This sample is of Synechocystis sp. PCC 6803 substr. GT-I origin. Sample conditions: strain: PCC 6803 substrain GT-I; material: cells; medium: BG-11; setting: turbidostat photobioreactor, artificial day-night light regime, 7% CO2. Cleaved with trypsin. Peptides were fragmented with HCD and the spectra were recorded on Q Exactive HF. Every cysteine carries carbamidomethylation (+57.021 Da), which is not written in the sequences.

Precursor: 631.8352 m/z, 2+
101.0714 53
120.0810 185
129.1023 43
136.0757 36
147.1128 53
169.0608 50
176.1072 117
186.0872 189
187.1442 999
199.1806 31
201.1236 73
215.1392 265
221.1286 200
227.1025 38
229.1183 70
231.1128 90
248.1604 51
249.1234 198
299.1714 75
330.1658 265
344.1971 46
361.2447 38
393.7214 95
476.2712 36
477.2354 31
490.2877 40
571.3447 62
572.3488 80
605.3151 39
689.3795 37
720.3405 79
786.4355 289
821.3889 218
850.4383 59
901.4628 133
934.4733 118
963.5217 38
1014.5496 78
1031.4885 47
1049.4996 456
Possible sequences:
1. FTIDPAAATVEK	99%
Modified residues: none
Explained intensity: 35%
Cleavages seen: 6 of 11
Species: Synechocystis sp.
Peak labels: 786.4355: y8+, 330.1658: internal-TID, 221.1286: a2+, 249.1234: b2+, 120.0810: immonium F, 901.4628: y9+, 393.7214: y8++, 231.1128: b2-H2O+, 1014.5496: y10+, 147.1128: y1+, 344.1971: b3-H2O+, 129.1023: y1-H2O+, 689.3795: y7+, 476.2712: y4+, 477.2354: b4+